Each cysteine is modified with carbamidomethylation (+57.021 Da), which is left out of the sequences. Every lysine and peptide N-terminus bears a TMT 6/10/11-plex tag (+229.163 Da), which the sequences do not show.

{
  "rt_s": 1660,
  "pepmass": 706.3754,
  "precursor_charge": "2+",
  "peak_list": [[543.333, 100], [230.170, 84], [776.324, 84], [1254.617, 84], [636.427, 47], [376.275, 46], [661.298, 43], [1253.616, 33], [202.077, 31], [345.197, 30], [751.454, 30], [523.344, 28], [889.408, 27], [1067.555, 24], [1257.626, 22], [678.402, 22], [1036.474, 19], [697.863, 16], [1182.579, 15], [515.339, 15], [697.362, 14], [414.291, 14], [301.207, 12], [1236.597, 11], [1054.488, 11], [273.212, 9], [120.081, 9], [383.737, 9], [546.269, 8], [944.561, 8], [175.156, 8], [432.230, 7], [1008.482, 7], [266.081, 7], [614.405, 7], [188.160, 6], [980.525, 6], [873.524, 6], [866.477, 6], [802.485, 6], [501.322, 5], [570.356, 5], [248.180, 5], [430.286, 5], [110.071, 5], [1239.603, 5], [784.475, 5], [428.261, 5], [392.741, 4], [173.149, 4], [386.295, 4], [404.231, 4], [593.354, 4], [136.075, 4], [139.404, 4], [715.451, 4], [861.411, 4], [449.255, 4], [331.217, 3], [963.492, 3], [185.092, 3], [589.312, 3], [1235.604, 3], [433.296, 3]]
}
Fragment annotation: 376.28 is y1 +K, 523.34 is y2 +F, 636.43 is y3 +L, 751.45 is y4 +D, 866.48 is y5 +D, 980.53 is y6 +N, 1067.56 is y7 +S, 345.20 is b1 +D, 432.23 is b2 +S, 546.27 is b3 +N, 661.30 is b4 +D, 776.32 is b5 +D, 889.41 is b6 +L, 1036.47 is b7 +F, 963.49 is y6-NH3, 404.23 is a2, 861.41 is a6, 1008.48 is a7, 697.86 is precursor-NH3++, 120.08 is imm(F), 230.17 is whole tag
Proposed sequence: DSNDDLFK (secure, 99%)
Formula: C56[13C]8H100N12[15N]2O21; Calculated monoisotopic mass: 1410.7397 Da; Precursor error: -2.4 ppm; Matched intensity: 50%; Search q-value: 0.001; Observed mass: 1410.736 Da; Order not fixed by the main ion series: none

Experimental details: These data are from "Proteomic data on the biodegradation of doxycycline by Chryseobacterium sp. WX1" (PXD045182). Species sampled: Chryseobacterium sp. P567. Sample details: strain: WX1; material: cells; time: 24 h; medium: doxycycline degradation medium. Digestion protease: trypsin. Run on Orbitrap Exploris 480, fragmented with HCD.